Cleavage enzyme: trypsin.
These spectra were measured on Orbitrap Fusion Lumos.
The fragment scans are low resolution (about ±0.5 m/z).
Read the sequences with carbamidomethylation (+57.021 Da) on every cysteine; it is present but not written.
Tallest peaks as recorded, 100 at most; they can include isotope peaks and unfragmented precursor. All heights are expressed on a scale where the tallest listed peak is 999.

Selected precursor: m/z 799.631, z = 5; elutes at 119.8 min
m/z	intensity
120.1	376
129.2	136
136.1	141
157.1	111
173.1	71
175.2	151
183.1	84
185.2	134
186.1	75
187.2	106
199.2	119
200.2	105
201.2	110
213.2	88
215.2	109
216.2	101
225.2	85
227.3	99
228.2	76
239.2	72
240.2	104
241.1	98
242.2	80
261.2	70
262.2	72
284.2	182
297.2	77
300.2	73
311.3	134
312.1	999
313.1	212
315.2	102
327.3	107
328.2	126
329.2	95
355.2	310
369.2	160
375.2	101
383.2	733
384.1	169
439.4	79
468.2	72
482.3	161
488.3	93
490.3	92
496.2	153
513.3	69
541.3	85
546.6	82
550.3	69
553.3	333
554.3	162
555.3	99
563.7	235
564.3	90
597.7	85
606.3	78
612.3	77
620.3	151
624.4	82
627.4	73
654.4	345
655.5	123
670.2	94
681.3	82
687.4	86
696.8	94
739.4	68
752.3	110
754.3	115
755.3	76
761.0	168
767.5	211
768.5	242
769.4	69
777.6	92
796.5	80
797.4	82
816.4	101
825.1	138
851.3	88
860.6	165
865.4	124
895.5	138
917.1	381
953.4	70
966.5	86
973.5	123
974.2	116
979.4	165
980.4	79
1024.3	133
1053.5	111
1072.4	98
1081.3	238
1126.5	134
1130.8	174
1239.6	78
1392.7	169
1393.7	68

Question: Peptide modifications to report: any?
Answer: Yes. Reportable: cyclisation to pyroglutamate on the N-terminus.

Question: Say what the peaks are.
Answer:
175.2,y1 +R
369.2,y3 +GH
185.2,y3 2+
482.3,y4 +I
654.4,y6 +TA
767.5,y7 +L
895.5,y8 +Q
966.5,y9 +A
1053.5,y10 +S
1392.7,y13 +PEL
761.0,y14 2+ +K
825.1,y15 2+ +Q
860.6,y16 2+ +A
1024.3,y19 2+ +TIL
1081.3,y20 2+ +N
1130.8,y21 2+ +V
383.2,b4
496.2,b5 +L
681.3,b8 +GAG
752.3,b9 +A
606.3,b7-H2O
284.2,a3
355.2,a4
468.2,a5
312.1,b3 or y2
553.3,b6 or y5
624.4,b7 or b14 2+
120.1,Imm-F
384.1,b4 isotope
655.5,y6 isotope
1393.7,y13 isotope

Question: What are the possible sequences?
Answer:
  (pyro)-QEAALGAGAAHSEALNFIVNTILAQKPELSAQLTAIGHR (near certain)